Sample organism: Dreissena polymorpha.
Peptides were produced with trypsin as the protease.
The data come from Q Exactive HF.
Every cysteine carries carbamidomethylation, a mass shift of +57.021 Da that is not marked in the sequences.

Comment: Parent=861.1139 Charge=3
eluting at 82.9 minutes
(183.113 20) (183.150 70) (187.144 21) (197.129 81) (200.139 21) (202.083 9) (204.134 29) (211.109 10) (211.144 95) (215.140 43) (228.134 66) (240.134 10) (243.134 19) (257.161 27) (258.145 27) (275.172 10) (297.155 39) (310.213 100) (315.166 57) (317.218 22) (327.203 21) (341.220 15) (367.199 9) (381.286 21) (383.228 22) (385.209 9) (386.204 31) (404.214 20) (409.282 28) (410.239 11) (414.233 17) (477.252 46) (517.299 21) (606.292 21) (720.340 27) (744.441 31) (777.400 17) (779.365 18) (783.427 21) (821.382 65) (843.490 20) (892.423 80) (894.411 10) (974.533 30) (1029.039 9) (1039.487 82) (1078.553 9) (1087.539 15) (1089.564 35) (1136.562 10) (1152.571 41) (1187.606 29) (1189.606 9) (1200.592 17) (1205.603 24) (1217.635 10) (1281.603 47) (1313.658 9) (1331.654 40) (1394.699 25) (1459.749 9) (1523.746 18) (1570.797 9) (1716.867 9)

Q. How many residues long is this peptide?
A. 23 amino acid residues.

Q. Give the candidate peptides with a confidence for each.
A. VPLVSTADFKEIELFATNECLGK, 99%

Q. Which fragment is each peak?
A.
204.134,y2
317.218,y3
477.252,y4
606.292,y5
720.340,y6
821.382,y7
892.423,y8
1039.487,y9
1152.571,y10
1281.603,y11
1394.699,y12
1523.746,y13
1136.562,y20++
197.129,b2
310.213,b3
409.282,b4
783.427,b8
1189.606,b21++
381.286,a4
183.150,int. PL-CO
211.144,int. PL
215.140,int. EI-CO
240.134,int. KE-H2O
243.134,int. EI
258.145,int. KE

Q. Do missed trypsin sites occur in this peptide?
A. 1, after K10.

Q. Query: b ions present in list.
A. b2, b3, b4, b8 and b21.